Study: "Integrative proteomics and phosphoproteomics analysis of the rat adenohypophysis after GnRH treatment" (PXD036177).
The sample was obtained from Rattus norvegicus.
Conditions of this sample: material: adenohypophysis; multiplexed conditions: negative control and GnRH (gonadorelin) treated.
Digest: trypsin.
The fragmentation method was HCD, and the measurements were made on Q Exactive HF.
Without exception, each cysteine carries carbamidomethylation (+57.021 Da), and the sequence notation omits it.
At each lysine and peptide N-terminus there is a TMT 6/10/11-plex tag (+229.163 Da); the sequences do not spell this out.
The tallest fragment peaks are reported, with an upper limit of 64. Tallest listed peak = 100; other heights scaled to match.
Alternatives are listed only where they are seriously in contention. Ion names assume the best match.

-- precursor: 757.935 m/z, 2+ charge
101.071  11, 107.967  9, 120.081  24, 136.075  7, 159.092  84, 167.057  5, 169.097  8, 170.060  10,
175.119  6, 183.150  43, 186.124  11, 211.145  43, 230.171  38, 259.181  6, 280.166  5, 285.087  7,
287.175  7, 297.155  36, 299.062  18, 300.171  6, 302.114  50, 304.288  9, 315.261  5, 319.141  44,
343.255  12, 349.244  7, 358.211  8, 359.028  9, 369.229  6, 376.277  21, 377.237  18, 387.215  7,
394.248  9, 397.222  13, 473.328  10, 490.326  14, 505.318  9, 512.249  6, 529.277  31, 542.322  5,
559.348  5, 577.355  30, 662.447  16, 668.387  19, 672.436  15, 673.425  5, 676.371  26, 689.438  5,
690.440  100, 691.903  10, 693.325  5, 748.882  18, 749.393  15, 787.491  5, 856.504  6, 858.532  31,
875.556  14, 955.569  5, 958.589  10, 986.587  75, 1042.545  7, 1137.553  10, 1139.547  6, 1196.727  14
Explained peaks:
319.141	y2 +WN
529.277	y4 +PL
343.255	b1 +L
490.326	b2 +F
577.355	b3 +S
690.440	b4 +L
787.491	b5 +P
858.532	b6 +A
986.587	b7 +Q
1196.727	b9 +PL
302.114	y2-NH3
512.249	y4-NH3
559.348	b3-H2O
672.436	b4-H2O
315.261	a1
662.447	a4
958.589	a7
169.097	int. PA
183.150	int. LP-CO
211.145	int. LP
297.155	int. PAQ
300.171	int. LW
397.222	int. PLW
101.071	imm. Q
120.081	imm. F
159.092	imm. W
230.171	tag ion
Candidate: LFSLPAQPLWN
Match probability: 99%
Theoretical neutral mass: 1513.8496 Da | Cleavages seen: 8 of 10 | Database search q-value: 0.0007 | Source protein: RAD21 homolog (S. pombe) (Rad21, A0A8I6ANZ0) | Protein positions: 372-382 | Organism: Rattus norvegicus | Order not shown by the fragments: P8-L9, W10-N11